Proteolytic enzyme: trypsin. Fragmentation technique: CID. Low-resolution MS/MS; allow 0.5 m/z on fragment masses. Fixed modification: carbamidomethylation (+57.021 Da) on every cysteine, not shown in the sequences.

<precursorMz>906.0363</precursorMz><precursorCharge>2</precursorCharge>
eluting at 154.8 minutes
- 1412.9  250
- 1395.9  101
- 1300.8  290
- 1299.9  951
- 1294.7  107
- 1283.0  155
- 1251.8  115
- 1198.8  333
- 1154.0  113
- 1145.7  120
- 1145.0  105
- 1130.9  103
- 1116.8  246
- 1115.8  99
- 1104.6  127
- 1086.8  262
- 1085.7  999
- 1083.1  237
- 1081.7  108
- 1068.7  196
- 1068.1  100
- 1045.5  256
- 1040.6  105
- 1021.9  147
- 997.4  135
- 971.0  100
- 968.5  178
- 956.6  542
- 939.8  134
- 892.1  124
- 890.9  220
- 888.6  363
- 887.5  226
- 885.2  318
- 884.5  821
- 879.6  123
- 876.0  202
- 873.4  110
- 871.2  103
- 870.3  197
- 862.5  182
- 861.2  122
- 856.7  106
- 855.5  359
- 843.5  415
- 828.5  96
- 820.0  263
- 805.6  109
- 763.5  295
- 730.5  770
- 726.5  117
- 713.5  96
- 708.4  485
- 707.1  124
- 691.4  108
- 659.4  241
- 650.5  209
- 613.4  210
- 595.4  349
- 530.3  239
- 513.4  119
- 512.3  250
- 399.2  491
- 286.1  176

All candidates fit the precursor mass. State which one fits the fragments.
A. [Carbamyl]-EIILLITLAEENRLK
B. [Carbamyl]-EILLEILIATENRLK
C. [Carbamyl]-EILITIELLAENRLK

Choice C, [Carbamyl]-EILITIELLAENRLK.

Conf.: fairly high
Ions assigned: 530.3 [y4] | 659.4 [y5] | 730.5 [y6] | 843.5 [y7] | 956.6 [y8] | 1085.7 [y9] | 1198.8 [y10] | 1299.9 [y11] | 650.5 [y11 2+] | 1412.9 [y12] | 707.1 [y12 2+] | 763.5 [y13 2+] | 820.0 [y14 2+] | 286.1 [b2] | 399.2 [b3] | 512.3 [b4] | 613.4 [b5] | 726.5 [b6] | 855.5 [b7] | 968.5 [b8] | 1081.7 [b9] | 595.4 [b5-H2O] | 708.4 [b6-H2O] | 1395.9 [b12 or y12-NH3] | 856.7 [b7 isotope] | 1086.8 [y9 isotope] | 1300.8 [y11 isotope]